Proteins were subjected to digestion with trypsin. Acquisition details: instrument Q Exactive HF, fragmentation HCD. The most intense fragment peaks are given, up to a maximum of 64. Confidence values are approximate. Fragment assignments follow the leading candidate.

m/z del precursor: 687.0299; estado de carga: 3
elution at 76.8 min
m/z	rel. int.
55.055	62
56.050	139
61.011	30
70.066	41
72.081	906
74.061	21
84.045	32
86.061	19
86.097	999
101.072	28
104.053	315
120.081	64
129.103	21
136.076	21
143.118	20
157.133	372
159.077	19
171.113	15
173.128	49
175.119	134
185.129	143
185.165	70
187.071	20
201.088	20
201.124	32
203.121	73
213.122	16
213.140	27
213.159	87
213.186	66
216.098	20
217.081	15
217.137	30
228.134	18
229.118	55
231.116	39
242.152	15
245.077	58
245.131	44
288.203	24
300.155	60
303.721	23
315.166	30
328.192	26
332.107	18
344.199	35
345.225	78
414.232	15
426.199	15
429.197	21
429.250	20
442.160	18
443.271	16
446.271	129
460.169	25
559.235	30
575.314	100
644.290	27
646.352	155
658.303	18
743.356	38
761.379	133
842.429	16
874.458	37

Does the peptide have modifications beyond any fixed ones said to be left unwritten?
Negative.

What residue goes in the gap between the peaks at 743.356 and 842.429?
Peak-to-peak difference 99.073; matches valine (V), residue mass 99.068.

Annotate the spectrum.
- y1, 175.119
- y2, 288.203
- y3, 345.225
- y4, 446.271
- y5, 575.314
- y6, 646.352
- y7, 761.379
- y8, 874.458
- b2, 185.129
- b3, 300.155
- b4, 429.197
- b6, 644.290
- b7, 743.356
- b8, 842.429
- y4-17, 429.250
- y6-17(2+), 315.166
- a2, 157.133
- int. GI-28, 143.118
- int. TG, 159.077
- int. GI, 171.113
- int. VL-28, 185.165
- int. DA, 187.071
- int. AE, 201.088
- int. ID-28, 201.124
- int. MV-28, 203.121
- int. VL, 213.159
- int. SQ, 216.098
- int. ES, 217.081
- int. LM-28, 217.137
- int. QV, 228.134
- int. ID, 229.118
- int. MV, 231.116
- int. DE, 245.077
- int. LM, 245.131
- int. DES, 332.107
- int. VLM, 344.199
- int. SQVV, 414.232
- int. VVLM, 443.271
- int. DESQ, 460.169
- immonium V, 72.081
- immonium T, 74.061
- immonium E-18, 84.045
- immonium L/I, 86.097
- immonium Q, 101.072
- immonium M, 104.053

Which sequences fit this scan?
AIDESQVVLMVLDAETGIR
Reliability: confident

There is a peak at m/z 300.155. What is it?
The signal at m/z 300.155 is annotated b3: the first 3 residues (AID), charge 1+.

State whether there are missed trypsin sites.
Missed sites: 0.